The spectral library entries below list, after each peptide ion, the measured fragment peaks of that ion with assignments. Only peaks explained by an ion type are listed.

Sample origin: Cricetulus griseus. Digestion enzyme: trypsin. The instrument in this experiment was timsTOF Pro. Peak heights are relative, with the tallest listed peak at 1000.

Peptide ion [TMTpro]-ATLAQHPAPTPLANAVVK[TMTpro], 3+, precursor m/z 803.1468
[110.072,1000] = imm. H
[2407.416,983] = precursor
[789.478,549] = b5
[1094.607,320] = b8
[926.539,232] = b6
[1313.813,194] = y10
[550.387,184] = y2
[661.417,172] = b4
[834.533,171] = y5
[451.320,168] = y1
[590.382,147] = b3
[1758.974,106] = b15
[463.775,99] = b6^2
[741.451,95] = y12^2
[751.932,82] = b12^2
[720.490,80] = y4
[1292.724,78] = b10
[905.575,77] = y6
[649.456,77] = y3
[1601.939,74] = y13-17
[1274.721,73] = b10-18
Conf.: confident